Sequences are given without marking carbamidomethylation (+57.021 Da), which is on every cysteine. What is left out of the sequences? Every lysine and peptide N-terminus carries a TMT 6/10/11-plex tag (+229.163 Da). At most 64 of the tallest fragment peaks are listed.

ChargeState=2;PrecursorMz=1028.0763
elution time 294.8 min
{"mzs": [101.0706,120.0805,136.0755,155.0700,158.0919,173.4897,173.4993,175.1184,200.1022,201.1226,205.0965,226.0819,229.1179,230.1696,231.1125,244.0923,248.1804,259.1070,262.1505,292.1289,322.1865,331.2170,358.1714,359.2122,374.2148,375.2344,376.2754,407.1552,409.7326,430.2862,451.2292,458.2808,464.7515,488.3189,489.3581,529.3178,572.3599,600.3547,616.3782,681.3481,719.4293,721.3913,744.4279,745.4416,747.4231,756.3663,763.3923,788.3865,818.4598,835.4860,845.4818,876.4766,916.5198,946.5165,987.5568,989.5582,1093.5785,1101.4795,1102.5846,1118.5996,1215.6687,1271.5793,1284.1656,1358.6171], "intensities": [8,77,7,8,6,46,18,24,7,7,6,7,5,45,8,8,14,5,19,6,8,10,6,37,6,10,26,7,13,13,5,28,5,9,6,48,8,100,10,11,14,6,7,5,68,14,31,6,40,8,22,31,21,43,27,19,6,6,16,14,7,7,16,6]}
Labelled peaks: 120.08 = imm F | 158.09 = y1-NH3 | 175.12 = y1 | 230.17 = tag ion | 721.39 = y7
ID: SSVSGIVATVFGATGFLGR - toss-up

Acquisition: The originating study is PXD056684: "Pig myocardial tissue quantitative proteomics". This sample is of Sus scrofa domesticus origin. The sample: strain: Large White; material: myocardial tissue. The protein sample was treated with trypsin for digestion. Instrument: Orbitrap Fusion, HCD.